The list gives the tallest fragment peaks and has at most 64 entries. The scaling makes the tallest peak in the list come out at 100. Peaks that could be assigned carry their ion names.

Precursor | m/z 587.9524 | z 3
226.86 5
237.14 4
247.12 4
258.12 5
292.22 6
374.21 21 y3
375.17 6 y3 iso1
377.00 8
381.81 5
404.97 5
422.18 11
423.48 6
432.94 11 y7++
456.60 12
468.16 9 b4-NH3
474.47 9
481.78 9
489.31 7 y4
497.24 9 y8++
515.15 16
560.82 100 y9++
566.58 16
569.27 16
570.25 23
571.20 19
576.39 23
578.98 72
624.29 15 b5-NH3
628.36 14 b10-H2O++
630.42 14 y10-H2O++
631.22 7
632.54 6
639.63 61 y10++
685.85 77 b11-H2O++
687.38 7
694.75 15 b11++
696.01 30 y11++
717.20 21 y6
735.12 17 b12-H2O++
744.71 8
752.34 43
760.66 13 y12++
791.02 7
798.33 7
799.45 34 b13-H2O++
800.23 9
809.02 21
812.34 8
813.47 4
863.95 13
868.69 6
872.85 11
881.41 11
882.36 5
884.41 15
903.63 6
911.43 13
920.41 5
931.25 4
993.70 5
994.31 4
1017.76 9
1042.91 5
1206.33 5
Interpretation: QNELRQEM[Oxidation]LDDVQK
Probability correct: 99%
PTMs: oxidation on M8; Precursor mass error: -0.5 ppm; Intensity explained: 48%; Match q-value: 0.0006; Protein: Thyroid receptor-interacting protein 11 (TRIP11, Q15643); Residues: 1753-1766; Protein's organism: Homo sapiens

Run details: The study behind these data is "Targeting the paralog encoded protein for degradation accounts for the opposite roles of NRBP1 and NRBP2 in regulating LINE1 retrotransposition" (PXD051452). Species of origin: Homo sapiens. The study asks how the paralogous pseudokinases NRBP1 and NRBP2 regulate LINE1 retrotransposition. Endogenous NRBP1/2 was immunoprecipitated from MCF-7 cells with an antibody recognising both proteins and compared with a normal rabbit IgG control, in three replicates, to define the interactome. The sample: strain: MCF-7; material: cells; extract: immunoprecipitate, in-gel trypsin digest. Cleavage enzyme: trypsin. Expect fragment mass errors of up to 0.5 m/z.